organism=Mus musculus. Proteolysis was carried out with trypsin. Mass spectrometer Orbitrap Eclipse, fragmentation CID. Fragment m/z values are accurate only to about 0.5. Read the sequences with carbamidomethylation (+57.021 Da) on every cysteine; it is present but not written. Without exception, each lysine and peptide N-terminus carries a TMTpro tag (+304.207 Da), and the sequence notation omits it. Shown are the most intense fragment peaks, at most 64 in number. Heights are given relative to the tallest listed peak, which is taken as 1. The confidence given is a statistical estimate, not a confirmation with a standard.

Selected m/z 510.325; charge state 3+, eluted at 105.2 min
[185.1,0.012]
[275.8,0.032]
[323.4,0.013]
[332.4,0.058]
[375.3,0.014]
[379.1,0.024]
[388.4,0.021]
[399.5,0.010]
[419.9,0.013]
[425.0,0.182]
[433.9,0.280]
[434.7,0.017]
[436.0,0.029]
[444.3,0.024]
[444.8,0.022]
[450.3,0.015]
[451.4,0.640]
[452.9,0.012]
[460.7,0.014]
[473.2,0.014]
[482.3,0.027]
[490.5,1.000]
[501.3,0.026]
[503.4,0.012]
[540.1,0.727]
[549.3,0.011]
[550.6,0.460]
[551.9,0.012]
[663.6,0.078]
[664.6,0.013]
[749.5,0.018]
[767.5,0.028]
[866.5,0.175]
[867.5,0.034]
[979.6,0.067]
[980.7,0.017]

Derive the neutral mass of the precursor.
In daltons, 1527.953, from (m/z − 1.00728) × 3.

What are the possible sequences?
FIDSVLVK
Chance of being right: 95%

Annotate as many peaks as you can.
275.8 -> y2^2 | 332.4 -> y3^2 | 425.0 -> b5-H2O^2 | 433.9 -> b5^2 | 451.4 -> y1 | 490.5 -> b6^2 | 540.1 -> b7^2 | 550.6 -> y2 | 663.6 -> y3 | 664.6 -> y3 isotope | 767.5 -> b4 | 866.5 -> b5 | 867.5 -> b5 isotope | 979.6 -> b6 | 980.7 -> b6 isotope

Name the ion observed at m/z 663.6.
The m/z 663.6 peak is y3, meaning the last 3 residues (LVK), charge 1+.

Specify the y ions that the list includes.
y1, y2 and y3.